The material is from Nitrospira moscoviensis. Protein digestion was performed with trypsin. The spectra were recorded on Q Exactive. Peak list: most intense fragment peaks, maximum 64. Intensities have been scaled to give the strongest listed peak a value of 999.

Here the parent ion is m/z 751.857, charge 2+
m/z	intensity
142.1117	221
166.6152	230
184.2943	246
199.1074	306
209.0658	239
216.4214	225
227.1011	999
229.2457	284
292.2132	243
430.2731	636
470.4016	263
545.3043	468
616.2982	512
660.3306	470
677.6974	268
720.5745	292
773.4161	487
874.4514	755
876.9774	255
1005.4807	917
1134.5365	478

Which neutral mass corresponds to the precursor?
M = (m/z − 1.00728) × 2 = 1501.699 Da.

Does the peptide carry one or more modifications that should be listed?
Negative.

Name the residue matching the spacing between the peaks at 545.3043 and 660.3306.
The observed gap, 115.0263, agrees with the residue mass of aspartate (D), 115.0269.

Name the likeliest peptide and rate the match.
1) EAAPEMTIDDALAR	0.99

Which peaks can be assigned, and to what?
227.10	internal-PE
1005.48	y9
874.45	y8
430.27	y4
616.30	y11^2+
773.42	y7
1134.54	y10
660.33	y6
545.30	y5
199.11	internal-PE-CO

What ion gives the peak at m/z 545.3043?
You are looking at y5 at m/z 545.3043, which corresponds to the last 5 residues (DALAR), charge 1+.